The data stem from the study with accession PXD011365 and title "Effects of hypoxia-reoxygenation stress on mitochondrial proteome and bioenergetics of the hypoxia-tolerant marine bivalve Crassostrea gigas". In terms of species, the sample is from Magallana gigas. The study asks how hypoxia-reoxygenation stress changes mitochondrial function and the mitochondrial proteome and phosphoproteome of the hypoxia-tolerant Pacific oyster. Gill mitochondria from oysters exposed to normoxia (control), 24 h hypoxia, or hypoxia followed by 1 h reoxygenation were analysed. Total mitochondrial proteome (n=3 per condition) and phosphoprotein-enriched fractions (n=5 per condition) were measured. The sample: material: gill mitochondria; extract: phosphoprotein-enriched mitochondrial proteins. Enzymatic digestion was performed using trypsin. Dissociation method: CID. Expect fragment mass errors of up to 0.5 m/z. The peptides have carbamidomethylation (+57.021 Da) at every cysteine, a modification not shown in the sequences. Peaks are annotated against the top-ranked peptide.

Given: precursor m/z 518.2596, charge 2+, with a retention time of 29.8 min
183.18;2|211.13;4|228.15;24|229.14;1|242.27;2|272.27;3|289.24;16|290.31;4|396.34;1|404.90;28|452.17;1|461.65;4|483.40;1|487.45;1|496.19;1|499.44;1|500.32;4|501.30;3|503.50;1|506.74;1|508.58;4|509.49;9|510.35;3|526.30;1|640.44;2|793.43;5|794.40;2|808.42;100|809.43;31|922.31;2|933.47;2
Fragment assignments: 808.42 y(7) | 404.90 y(7)²⁺ | 461.65 y(8)²⁺ +N | 228.15 b(2) +IN | 211.13 b(2)-NH3 | 509.49 precursor-H2O²⁺ | 809.43 y(7) isotope
Rank 1: INPANYSEK [very high, 99%]
Calculated monoisotopic mass: 1034.5033 Da; Precursor error: +1.3 ppm; Explained intensity: 75%; Bond coverage: 2 of 8; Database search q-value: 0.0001; Residues whose order the peaks leave open: P3-K9